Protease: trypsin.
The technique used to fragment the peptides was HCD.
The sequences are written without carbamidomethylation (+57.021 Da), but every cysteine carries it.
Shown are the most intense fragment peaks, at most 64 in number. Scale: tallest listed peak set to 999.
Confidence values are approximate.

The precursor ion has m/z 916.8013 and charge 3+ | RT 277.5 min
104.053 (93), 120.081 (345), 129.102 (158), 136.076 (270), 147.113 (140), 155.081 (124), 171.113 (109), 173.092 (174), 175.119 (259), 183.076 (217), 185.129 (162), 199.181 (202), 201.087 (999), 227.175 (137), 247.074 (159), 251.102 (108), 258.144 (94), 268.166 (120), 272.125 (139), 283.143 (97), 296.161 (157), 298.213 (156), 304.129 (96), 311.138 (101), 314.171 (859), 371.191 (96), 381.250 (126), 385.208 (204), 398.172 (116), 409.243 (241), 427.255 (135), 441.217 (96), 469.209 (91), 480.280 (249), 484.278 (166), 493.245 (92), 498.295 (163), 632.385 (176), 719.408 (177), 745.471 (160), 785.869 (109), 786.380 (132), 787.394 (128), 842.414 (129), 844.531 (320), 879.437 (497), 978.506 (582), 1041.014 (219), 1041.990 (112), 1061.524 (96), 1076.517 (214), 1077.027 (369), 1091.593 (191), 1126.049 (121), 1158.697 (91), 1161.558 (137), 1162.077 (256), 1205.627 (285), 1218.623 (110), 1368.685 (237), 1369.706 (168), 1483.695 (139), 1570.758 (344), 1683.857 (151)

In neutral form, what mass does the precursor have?
2747.382 Da, found by subtracting 1.00728 from the m/z and multiplying the difference by 3.

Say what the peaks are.
175.119 y1, 632.385 y5, 719.408 y6, 879.437 y7, 978.506 y8, 1091.593 y9, 1205.627 y10, 1368.685 y11, 1483.695 y12, 1570.758 y13, 785.869 y13²⁺, 1683.857 y14, 842.414 y14²⁺, 1041.014 y17²⁺, 1076.517 y18²⁺, 1126.049 y19²⁺, 1161.558 y20²⁺, 201.087 b2, 314.171 b3, 427.255 b4, 498.295 b5, 183.076 b2-H2O, 296.161 b3-H2O, 409.243 b4-H2O, 480.280 b5-H2O, 173.092 a2, 171.113 int(AV), 185.129 int(AL), 199.181 int(LI-CO), 227.175 int(LI), 251.102 int(SY), 258.144 int(VAS), 283.143 int(YF-CO), 298.213 int(ALI), 311.138 int(YF), 398.172 int(SYF), 469.209 int(ASYF), 120.081 Imm-F, 136.076 Imm-Y, 1077.027 y18²⁺+i

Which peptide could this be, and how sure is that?
1. EALIAVASYFLSDYNIVCSSEIKR (99%)